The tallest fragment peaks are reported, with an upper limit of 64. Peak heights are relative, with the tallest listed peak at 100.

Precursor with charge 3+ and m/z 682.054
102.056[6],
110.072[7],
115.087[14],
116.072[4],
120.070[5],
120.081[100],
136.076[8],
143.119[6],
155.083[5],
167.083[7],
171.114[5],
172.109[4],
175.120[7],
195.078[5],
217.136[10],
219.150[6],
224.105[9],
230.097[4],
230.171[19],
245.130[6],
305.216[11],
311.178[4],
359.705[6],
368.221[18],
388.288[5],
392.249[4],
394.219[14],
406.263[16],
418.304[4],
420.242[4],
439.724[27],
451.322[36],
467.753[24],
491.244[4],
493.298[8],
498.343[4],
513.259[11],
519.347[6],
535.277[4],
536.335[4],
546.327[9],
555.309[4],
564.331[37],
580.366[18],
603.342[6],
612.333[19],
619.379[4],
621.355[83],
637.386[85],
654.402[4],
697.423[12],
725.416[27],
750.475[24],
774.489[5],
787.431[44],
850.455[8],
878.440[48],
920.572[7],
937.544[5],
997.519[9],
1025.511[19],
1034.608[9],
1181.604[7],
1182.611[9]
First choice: (+304.21)-TSAGPC(+57.02)FVGLLGEK(+304.21), probability 0.99
Formula: C79[13C]14H152N18[15N]4O26S
Cleavages seen: 12 of 13
Ion assignments: 451.322 -> y1 | 580.366 -> y2 | 637.386 -> y3 | 750.475 -> y4 | 920.572 -> y6 | 406.263 -> b1 | 493.298 -> b2 | 564.331 -> b3 | 621.355 -> b4 | 878.440 -> b6 | 1025.511 -> b7 | 1181.604 -> b9 | 619.379 -> y3-18 | 546.327 -> b3-18 | 603.342 -> b4-18 | 536.335 -> a3 | 997.519 -> a7 | 143.119 -> GL-28 internal | 155.083 -> GP internal | 171.114 -> GL internal | 102.056 -> E immonium | 120.081 -> F immonium | 305.216 -> whole tag | 1182.611 -> b9+i

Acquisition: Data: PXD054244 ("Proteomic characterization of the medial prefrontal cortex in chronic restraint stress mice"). The biological material was derived from Mus musculus. Sample details: material: medial prefrontal cortex. The digesting enzyme was trypsin. Data were collected on Orbitrap Fusion Lumos.